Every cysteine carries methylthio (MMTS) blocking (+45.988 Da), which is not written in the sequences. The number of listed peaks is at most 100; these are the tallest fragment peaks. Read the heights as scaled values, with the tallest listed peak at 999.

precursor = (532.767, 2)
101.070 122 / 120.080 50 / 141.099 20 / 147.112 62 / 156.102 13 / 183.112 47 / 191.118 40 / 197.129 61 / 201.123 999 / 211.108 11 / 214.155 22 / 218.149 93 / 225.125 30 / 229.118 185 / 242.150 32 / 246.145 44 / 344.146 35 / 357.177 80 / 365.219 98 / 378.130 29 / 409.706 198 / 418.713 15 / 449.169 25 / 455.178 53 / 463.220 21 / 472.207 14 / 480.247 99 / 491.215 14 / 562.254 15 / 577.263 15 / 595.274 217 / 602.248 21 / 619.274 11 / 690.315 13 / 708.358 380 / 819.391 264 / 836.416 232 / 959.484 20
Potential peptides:
* DLQLDDFAK (confidence 0.99)
Elemental formula: C47H73N11O17 | Calculated mass: 1063.5186 Da | Matched intensity: 89% | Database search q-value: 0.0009 | Measured neutral mass: 1063.519 Da | Stretches of unproven order: D1-L2
Assignments: 147.112: y1 | 218.149: y2 | 365.219: y3 | 480.247: y4 | 595.274: y5 | 708.358: y6 | 836.416: y7 | 418.713: y7++ | 229.118: b2 | 357.177: b3 | 463.220: y4-NH3 | 577.263: y5-H2O | 819.391: y7-NH3 | 409.706: y7-H2O++ | 211.108: b2-H2O | 201.123: a2 | 214.155: int LQ-CO | 242.150: int LQ | 344.146: int LDD | 378.130: int DDF | 449.169: int DDFA | 472.207: int QLDD | 491.215: int LDDF | 101.070: Imm-Q | 120.080: Imm-F

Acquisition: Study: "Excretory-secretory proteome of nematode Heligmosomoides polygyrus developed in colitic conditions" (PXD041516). The material is from Heligmosomoides polygyrus bakeri. Sample conditions: material: excretory-secretory products; time: L4 stage (6 days post infection). Protein digestion was performed with trypsin. The mass spectrometer was LTQ Orbitrap Elite.